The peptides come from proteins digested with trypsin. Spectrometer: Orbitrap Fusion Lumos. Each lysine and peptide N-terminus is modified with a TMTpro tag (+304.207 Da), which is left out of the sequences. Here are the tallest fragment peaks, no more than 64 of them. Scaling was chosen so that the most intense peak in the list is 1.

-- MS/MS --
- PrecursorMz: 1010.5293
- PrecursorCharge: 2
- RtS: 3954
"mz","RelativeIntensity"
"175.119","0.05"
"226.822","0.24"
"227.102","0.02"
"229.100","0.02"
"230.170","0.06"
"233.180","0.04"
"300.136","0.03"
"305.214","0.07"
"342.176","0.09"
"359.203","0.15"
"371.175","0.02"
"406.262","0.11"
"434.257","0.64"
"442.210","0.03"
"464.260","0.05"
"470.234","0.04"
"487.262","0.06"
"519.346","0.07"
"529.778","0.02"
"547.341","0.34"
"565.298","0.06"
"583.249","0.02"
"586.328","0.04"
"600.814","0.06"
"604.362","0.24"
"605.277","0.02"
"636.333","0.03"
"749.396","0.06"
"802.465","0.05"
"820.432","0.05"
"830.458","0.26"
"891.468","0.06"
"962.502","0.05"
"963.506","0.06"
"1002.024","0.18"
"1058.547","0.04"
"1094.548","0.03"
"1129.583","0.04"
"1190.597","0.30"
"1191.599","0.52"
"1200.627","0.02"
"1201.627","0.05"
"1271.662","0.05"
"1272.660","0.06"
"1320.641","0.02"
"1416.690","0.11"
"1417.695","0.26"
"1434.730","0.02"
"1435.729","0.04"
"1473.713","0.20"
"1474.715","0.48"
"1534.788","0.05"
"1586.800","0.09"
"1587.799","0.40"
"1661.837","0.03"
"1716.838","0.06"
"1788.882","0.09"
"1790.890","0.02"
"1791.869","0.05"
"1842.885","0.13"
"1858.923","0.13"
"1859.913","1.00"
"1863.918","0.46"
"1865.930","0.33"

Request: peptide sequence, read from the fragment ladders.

The neutral mass is 2019.044 Da for the 2+ precursor at m/z 1010.5293.

y ladder, read from the C-terminal end, beginning with water plus a proton (19.018):
y1 175.119: +156.101 = R
y3 359.203: +184.084 = a gap (could be P + S, in either order)
y4 487.262: +128.059 = Q
y5 586.328: +99.066 = V
y6 749.396: +163.068 = Y
y7 820.432: +71.036 = A
y8 891.468: +71.036 = A
y9 962.502: +71.034 = A
y11 1190.597: +228.095 = a gap (could be D + L/I, or E + V, or M + P, or N + N, in either order)
y13 1416.690: +226.093 = a gap (could be E + P, in either order)
y14 1473.713: +57.023 = G
y15 1586.800: +113.087 = L/I
Difference between MH+ and the last y ion: 433.25 = E with the terminal +304.21

b series, reading in from the N-terminus, initial value a proton (1.007):
b1 434.257: +433.250 = E with the terminal +304.21
b2 547.341: +113.084 = L/I
b3 604.362: +57.021 = G
b5 830.458: +226.096 = a gap (could be E + P, in either order)
b7 1058.547: +228.089 = a gap (could be M + P, or N + N, in either order)
b8 1129.583: +71.036 = A
b9 1200.627: +71.044 = A
b10 1271.662: +71.035 = A
b11 1434.730: +163.068 = Y
b13 1661.837: +227.107 = a gap (could be L/I + N, or Q + V, in either order)
Going from the last b ion to the whole peptide (MH+ minus water): 340.20 = a gap that this step does not resolve

These singly charged ions give only part of the sequence: ELG<gap 226.096><gap 228.089>AAAYVQ<gap 184.084>R. L is written for L/I.

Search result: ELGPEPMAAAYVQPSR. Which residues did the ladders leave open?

- PE: calculated 226.095, observed 226.096
- PM: calculated 228.093, observed 228.089
- PS: calculated 184.085, observed 184.084
Its calculated mass is 2019.042 Da, and the precursor gives 2019.044.

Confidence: 99%
Peak assignments:
ion	m/z
y1+	175.119
y3+	359.203
y4+	487.262
y5+	586.328
y6+	749.396
y7+	820.432
y8+	891.468
y9+	962.502
y11+	1190.597
y13+	1416.690
y14+	1473.713
y15+	1586.800
b1+	434.257
b2+	547.341
b3+	604.362
b5+	830.458
b7+	1058.547
b8+	1129.583
b9+	1200.627
b10+	1271.662
b11+	1434.730
b13+	1661.837
y3-NH3+	342.176
y4-NH3+	470.234
a1+	406.262
a2+	519.346
a5+	802.465
int. PE	227.102
int. PM	229.100
int. PMA	300.136
int. PMAA	371.175
int. PMAAA	442.210
int. PMAAAY	605.277
intact tag	305.214
y9+ isotope	963.506
b10+ isotope	1272.660